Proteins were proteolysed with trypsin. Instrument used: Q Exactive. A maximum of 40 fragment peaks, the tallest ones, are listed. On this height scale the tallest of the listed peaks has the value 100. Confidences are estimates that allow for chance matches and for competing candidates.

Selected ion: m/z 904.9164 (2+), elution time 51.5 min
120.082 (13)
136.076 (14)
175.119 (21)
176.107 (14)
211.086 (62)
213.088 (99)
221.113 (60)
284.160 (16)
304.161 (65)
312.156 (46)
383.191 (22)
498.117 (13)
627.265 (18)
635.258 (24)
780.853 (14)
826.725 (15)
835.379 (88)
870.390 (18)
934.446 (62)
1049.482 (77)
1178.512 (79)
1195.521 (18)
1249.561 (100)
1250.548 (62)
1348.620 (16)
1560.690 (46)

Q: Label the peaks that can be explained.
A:
175.119: y1 +R
304.161: y2 +E
635.258: y5 +SED
835.379: y7 +SL
934.446: y8 +V
1049.482: y9 +D
1178.512: y10 +E
1249.561: y11 +A
1348.620: y12 +V
1560.690: y14 +PD
780.853: y14^2
213.088: int PD
312.156: int PDV
383.191: int PDVA
627.265: int PDVAED
120.082: F immonium

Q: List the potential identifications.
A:
- FTPDVAEDVSLSEDER | very strong

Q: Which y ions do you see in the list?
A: y1, y2, y5, y7, y8, y9, y10, y11, y12 and y14.

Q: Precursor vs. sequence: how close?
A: Against the calculated m/z of 904.9129, the error is +3.9 ppm.